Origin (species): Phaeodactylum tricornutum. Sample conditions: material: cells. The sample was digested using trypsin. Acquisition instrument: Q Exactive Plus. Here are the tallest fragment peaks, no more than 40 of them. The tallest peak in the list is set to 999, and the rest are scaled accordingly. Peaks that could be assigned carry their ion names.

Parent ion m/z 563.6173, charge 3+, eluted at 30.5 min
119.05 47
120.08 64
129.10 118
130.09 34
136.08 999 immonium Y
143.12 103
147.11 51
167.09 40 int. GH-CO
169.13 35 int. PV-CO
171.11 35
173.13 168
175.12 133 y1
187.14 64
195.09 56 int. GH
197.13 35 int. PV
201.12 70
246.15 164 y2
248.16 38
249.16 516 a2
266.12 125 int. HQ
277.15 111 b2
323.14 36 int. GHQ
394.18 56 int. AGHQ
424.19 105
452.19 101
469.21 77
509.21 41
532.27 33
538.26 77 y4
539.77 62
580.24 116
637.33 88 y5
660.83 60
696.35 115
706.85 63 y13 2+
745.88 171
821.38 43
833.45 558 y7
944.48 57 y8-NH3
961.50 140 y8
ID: YLADAGHQPVVYEAR
Certainty: very high
Modifications: none; Molecular formula: C76H113N21O23; Precursor error: -1.0 ppm; Protein: Amine oxidase (PTTT1_LOCUS12272, A0A8J9X259); Residues: 105-119